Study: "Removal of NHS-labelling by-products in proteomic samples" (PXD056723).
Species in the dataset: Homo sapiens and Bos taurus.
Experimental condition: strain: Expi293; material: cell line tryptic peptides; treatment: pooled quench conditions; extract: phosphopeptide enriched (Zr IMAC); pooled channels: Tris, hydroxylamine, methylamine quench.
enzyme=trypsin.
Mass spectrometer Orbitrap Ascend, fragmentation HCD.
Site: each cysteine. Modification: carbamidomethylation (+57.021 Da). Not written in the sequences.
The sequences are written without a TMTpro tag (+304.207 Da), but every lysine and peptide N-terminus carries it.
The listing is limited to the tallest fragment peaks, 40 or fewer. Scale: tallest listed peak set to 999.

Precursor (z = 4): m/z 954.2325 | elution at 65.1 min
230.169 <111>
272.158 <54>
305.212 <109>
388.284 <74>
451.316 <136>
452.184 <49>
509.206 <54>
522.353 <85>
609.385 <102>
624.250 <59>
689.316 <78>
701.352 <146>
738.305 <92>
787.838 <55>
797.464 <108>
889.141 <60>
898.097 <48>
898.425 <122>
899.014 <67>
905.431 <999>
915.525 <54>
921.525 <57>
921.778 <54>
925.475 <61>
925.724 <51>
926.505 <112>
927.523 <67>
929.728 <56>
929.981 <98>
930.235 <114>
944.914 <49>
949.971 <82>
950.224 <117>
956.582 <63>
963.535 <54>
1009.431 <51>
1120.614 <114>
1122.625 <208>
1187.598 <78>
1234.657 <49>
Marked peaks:
m/z 451.32: y(1)
m/z 522.35: y(2)
m/z 609.39: y(3)
m/z 797.46: y(5)
m/z 926.51: y(6)
m/z 1122.63: y(8)
m/z 899.01: y(11)^2+
m/z 963.54: y(12)^2+
m/z 1120.61: y(15)^2+
m/z 1234.66: y(17)^2+
m/z 452.18: b(4)^2+
m/z 509.21: b(5)^2+
m/z 624.25: b(7)^2+
m/z 738.31: b(9)^2+
m/z 787.84: b(10)^2+
m/z 944.91: b(13)^2+
m/z 1009.43: b(14)^2+
m/z 898.10: b(17)^3+
m/z 689.32: b(9)-H3PO4^2+
m/z 929.73: prec-H3PO4^4+
m/z 949.97: prec-NH3^4+
m/z 305.21: cleaved tag
m/z 898.43: b(17)^3+ M+1
m/z 929.98: prec-H3PO4^4+ M+1
m/z 930.24: prec-H3PO4^4+ M+2
m/z 950.22: prec-NH3^4+ M+1
Possible sequences:
#1 RCS(ph)DNTEVEVSNLENKQPVESTSAK [probable, 95%]
Molecular formula: C137[13C]21H265N38[15N]6O59PS | Precursor error: -1.7 ppm | Bonds covered: 14 of 24 | Protein: Anillin (ANLN, Q9NQW6) | Precursor neutral mass: 3812.901 Da | Residues whose order the peaks leave open: R1-D4, T6-E7, S11-L13, N15-Q17, P18-V19, S21-T22